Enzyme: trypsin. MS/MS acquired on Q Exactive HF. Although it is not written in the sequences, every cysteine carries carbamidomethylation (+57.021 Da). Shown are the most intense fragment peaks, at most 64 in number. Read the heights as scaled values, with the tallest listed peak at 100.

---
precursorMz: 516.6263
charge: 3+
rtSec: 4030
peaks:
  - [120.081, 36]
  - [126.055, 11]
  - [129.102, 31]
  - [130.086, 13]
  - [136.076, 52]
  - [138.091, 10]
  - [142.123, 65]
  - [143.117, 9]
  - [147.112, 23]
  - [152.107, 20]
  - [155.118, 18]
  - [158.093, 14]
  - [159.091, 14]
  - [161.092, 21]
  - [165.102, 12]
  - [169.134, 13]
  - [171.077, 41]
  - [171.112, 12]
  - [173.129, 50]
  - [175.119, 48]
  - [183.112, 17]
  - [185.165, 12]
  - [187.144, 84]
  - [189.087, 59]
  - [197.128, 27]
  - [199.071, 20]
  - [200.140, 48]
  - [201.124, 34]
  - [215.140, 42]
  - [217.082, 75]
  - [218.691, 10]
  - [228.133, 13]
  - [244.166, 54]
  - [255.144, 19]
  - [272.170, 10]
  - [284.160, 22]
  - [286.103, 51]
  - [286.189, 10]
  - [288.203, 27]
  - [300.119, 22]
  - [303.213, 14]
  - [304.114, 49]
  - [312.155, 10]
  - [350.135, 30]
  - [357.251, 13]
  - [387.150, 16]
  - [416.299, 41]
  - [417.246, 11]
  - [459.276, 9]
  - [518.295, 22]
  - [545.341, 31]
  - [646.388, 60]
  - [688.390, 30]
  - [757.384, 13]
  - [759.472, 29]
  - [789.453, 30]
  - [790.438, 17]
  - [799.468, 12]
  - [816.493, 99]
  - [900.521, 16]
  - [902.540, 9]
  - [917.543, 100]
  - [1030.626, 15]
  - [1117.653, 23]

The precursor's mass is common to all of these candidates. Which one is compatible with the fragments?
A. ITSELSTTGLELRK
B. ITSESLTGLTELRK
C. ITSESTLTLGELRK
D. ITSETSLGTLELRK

Option B: ITSESLTGLTELRK. Count of matched b and y ions: 9 for A, 12 for B, 8 for C and 8 for D.

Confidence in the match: high, 99%
Matched peaks: 129.102 (y1-H2O); 130.086 (y1-NH3); 147.112 (y1); 187.144 (a2); 197.128 (b2-H2O); 200.140 (y3-NH3²⁺); 215.140 (b2); 284.160 (b3-H2O); 286.103 (internal-SES-H2O); 286.189 (y2-NH3); 303.213 (y2); 304.114 (internal-SES); 416.299 (y3); 459.276 (y8²⁺); 545.341 (y4); 646.388 (y5); 759.472 (y6); 799.468 (y7-NH3); 816.493 (y7); 900.521 (y8-NH3); 917.543 (y8); 1030.626 (y9); 1117.653 (y10)